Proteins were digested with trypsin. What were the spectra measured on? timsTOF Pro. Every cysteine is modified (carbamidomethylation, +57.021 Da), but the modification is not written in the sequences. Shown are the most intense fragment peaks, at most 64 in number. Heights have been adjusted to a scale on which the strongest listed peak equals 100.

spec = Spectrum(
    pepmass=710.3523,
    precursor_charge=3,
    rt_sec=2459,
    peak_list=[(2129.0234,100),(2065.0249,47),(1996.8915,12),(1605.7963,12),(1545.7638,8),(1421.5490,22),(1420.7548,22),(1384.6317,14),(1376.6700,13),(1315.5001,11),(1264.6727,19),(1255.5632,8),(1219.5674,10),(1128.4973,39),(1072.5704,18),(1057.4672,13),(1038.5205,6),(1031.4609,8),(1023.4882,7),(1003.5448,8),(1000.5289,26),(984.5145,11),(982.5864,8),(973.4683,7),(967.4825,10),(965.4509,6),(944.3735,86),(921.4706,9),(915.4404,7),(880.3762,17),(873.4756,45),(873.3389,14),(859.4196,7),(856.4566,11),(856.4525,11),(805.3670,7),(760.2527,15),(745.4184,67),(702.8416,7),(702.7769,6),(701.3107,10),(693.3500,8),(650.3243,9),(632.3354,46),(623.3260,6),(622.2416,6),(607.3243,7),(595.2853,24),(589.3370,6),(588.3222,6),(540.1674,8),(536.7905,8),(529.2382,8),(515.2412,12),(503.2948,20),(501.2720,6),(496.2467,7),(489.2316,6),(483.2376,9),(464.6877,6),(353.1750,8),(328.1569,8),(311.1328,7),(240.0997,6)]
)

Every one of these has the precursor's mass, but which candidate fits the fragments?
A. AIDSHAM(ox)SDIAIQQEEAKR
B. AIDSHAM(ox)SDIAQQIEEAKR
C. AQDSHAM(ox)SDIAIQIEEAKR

B - AIDSHAM(ox)SDIAQQIEEAKR.

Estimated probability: 0.99
Ion assignments:
| m/z | ion |
|---|---|
| 501.2720 | y8^2 |
| 503.2948 | y4 |
| 529.2382 | b10^2 |
| 536.7905 | y9^2 |
| 595.2853 | b6 |
| 632.3354 | y5 |
| 745.4184 | y6 |
| 805.3670 | b15-NH3^2 |
| 856.4525 | y7-NH3 |
| 873.4756 | y7 |
| 880.3762 | b9-CH4SO |
| 915.4404 | y16^2 |
| 944.3735 | b9 |
| 984.5145 | y8-NH3 |
| 1057.4672 | b10 |
| 1072.5704 | y9 |
| 1128.4973 | b11 |
| 1384.6317 | b13 |
| 1605.7963 | y14 |
| 2129.0234 | parent |